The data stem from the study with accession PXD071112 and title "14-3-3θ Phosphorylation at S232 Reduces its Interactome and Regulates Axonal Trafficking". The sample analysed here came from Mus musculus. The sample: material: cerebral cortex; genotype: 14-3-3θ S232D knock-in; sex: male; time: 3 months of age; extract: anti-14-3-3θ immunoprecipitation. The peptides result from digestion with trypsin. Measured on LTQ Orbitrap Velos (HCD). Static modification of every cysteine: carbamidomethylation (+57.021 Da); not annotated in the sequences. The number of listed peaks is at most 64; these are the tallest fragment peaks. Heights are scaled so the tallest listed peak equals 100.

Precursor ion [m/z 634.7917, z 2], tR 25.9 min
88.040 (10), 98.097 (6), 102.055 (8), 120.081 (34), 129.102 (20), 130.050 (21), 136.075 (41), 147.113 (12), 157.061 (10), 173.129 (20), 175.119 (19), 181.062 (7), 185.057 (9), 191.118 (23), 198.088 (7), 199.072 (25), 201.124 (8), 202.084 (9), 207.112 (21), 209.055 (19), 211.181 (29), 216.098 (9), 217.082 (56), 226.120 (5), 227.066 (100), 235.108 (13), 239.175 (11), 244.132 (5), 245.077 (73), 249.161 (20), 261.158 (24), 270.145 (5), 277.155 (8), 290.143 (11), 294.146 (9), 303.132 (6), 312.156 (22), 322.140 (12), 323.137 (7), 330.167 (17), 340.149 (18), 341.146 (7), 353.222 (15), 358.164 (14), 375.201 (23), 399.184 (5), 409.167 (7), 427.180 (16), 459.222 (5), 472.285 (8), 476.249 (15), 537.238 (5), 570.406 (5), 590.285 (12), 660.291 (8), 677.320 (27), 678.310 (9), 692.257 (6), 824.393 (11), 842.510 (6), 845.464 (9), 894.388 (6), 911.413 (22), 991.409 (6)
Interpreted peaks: 147.113 is y1, 261.158 is y2, 375.201 is y3, 476.249 is y4, 590.285 is y5, 677.320 is y6, 824.393 is y7, 911.413 is y8, 245.077 is b2, 358.164 is b3, 894.388 is b8, 129.102 is y1-H2O, 244.132 is y2-NH3, 459.222 is y4-NH3, 660.291 is y6-NH3, 227.066 is b2-H2O, 340.149 is b3-H2O, 427.180 is b4-H2O, 991.409 is b9-NH3, 130.050 is a1, 217.082 is a2, 330.167 is a3, 173.129 is int(SL-CO), 198.088 is int(NT-H2O), 201.124 is int(SL), 202.084 is int(SN), 207.112 is int(SF-CO), 216.098 is int(NT), 235.108 is int(SF), 303.132 is int(SNT), 322.140 is int(SFS), 88.040 is imm. D, 120.081 is imm. F
Best match: [+42.0106]-DSLSFSNTNNK
Match probability: 0.90
Alternative assignments: none
Formula: C52H81N15O22
Precursor error: +0.6 ppm
Matched intensity: 64%
Backbone bonds with an ion: 9 of 10
Precursor neutral mass: 1267.569 Da